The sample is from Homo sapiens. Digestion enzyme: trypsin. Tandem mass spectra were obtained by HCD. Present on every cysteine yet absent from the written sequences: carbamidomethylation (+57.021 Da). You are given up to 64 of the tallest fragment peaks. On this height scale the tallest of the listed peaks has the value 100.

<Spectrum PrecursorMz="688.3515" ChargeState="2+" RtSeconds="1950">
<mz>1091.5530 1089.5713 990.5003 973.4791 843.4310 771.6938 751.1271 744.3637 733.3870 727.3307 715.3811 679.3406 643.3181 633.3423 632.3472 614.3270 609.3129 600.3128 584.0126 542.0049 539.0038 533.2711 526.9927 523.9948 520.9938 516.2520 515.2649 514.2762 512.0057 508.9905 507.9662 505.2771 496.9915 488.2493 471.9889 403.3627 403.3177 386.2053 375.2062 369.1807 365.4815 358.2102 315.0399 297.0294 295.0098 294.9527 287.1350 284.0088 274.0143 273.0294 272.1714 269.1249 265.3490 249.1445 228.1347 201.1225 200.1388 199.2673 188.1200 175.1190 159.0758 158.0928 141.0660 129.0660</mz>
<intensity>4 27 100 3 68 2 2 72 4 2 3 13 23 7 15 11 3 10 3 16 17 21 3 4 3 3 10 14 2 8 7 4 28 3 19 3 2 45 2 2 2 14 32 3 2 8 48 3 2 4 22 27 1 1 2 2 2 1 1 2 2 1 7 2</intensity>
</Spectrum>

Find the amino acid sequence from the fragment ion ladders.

The precursor has m/z 688.3515 and charge 2+, which gives a neutral mass of 1374.688 Da.

y ions in order from the C-terminus, measured from water plus a proton (19.018):
y1 175.1190: +156.1012 = R
y2 272.1714: +97.0524 = P
y4 514.2762: +242.1048 = tentatively N + Q, order unknown
y5 643.3181: +129.0419 = E
y6 744.3637: +101.0456 = T
y7 843.4310: +99.0673 = V
y9 1089.5713: +246.1403 = tentatively F + V, order unknown
Remainder from the last y ion to MH+: 286.12 = a gap, not read here

Series: b; read from: N-terminus; start: a proton (1.007):
b2 159.0758: +158.0685 = tentatively A + S, or G + T, order unknown
b3 287.1350: +128.0592 = Q
b4 386.2053: +99.0703 = V
b5 533.2711: +147.0658 = F
b6 632.3472: +99.0761 = V
b7 733.3870: +101.0398 = T
b9 990.5003: +257.1133 = tentatively A + W, or E + Q, order unknown
Mass difference, last b ion to MH+ minus H2O: 367.18 = a gap, not read here

The complement of y 514.2762 lies 128.07 from b 990.5003: Q
The complement of y 272.1714 lies 114.03 from b 990.5003: N

So far the sequence reads (158.0685 Da)QVFVTEQNPR, with masses in place of the unread parts.

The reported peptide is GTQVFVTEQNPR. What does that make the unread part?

GT weighs 158.069, for the gap of 158.0685.
Its calculated mass is 1374.689 Da, and the precursor gives 1374.688.

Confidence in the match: 0.99
Peaks accounted for:
990.5003,b9
744.3637,y6
843.4310,y7
287.1350,b3
386.2053,b4
269.1249,b3-H2O
1089.5713,y9
643.3181,y5
272.1714,y2
533.2711,b5
632.3472,b6
358.2102,a4
514.2762,y4
679.3406,precursor-H2O²⁺
614.3270,b6-H2O
600.3128,y10-H2O²⁺
515.2649,b5-H2O
141.0660,b2-H2O
733.3870,b7
505.2771,a5
609.3129,y10²⁺
516.2520,b5-NH3
715.3811,b7-H2O
200.1388,int. QV-CO
228.1347,int. QV
727.3307,y6-NH3
175.1190,y1
369.1807,b4-NH3
159.0758,b2
201.1225,int. VT
158.0928,y1-NH3